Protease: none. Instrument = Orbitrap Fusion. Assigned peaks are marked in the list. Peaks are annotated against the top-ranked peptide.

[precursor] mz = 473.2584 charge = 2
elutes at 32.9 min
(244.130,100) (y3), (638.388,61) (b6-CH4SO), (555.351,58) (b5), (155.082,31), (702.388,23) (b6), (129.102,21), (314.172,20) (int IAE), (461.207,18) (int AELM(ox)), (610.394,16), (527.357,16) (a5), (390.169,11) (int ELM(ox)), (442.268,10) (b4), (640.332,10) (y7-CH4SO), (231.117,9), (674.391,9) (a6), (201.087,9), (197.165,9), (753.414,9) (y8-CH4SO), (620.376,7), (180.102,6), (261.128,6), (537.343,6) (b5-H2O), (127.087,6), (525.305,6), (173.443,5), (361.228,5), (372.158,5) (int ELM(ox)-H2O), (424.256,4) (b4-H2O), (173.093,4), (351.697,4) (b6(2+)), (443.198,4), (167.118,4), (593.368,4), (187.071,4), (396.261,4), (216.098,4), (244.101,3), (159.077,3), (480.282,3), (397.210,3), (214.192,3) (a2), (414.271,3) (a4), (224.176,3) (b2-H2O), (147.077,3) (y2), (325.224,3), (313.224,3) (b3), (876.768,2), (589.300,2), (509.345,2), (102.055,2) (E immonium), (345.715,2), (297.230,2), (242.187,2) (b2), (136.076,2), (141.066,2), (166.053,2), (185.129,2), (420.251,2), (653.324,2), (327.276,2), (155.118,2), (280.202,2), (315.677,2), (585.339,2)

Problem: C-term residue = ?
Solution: It is alanine (A).

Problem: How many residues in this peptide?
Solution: A total of 9 residues.

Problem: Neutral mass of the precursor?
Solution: Using (m/z − 1.00728) × 2, the mass is 944.502 Da.

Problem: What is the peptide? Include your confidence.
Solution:
- KIAELM(ox)PGA (confidence 0.99)